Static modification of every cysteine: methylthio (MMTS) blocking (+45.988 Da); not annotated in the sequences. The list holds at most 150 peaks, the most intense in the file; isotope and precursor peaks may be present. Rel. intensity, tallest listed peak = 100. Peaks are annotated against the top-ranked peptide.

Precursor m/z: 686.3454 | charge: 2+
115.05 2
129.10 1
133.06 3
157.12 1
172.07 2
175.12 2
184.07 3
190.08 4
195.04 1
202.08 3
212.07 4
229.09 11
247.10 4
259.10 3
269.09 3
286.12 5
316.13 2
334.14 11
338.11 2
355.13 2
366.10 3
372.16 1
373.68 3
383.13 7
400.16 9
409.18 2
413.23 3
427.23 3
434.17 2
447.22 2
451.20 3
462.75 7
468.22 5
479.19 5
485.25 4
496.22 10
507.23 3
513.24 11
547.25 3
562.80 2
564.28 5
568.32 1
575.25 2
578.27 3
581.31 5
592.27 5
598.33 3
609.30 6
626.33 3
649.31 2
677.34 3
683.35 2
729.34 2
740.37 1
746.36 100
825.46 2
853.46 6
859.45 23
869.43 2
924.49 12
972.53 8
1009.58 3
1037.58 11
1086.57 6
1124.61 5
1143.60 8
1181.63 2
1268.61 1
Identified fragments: 175.12 = y(1) +R, 507.23 = y(4) +SNM, 578.27 = y(5) +A, 649.31 = y(6) +A, 746.36 = y(7) +P, 373.68 = y(7)^2+, 859.45 = y(8) +L, 972.53 = y(9) +L, 1086.57 = y(10) +N, 1143.60 = y(11) +G, 229.09 = b(2) +NN, 286.12 = b(3) +G, 400.16 = b(4) +N, 513.24 = b(5) +L, 626.33 = b(6) +L, 729.34 = y(7)-NH3, 212.07 = b(2)-NH3, 269.09 = b(3)-NH3, 383.13 = b(4)-NH3, 496.22 = b(5)-NH3, 609.30 = b(6)-NH3, 372.16 = a(4), 485.25 = a(5), 598.33 = a(6), 677.34 = p-H2O^2+, 172.07 = internal NG, 184.07 = internal SN-H2O, 202.08 = internal SN
ID: NNGNLLPAASNMR
Posterior probability: 99%
Modified residues: none; Monoisotopic mass: 1370.6725 Da; Precursor error: +2.7 ppm; Bond coverage: 9 of 12; From protein: Venom allergen/ancylostoma secreted protein-like 12 (G4XWY0); Order not shown by the fragments: S10-M12

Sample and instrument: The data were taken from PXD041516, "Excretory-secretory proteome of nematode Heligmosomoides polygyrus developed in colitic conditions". organism=Heligmosomoides polygyrus bakeri. Sample details: material: excretory-secretory products; time: L4 stage (6 days post infection). Protease: trypsin. Analysis was carried out on LTQ Orbitrap Elite.